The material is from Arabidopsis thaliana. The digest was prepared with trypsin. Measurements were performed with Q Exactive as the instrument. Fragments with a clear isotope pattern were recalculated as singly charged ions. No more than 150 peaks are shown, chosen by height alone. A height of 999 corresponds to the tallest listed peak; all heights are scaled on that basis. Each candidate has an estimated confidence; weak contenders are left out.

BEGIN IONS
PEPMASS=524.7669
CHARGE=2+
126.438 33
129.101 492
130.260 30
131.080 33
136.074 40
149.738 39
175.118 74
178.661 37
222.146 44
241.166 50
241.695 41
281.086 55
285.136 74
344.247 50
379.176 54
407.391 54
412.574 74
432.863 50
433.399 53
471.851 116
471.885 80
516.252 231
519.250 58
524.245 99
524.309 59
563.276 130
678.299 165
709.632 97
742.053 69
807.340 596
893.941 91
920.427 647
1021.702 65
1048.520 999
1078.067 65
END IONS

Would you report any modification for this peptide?
Nope.

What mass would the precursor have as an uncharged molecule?
First m/z − 1.00728, then × 2: 1047.519 Da.

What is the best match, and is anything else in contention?
1) KLEDDVSSR (prob. 99%)

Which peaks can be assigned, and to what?
175.118: y1, 563.276: y5, 678.299: y6, 807.340: y7, 920.427: y8, 516.252: p-NH3++, 1048.520: p

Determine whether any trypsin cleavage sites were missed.
Missed cleavage count: 1; located after K1.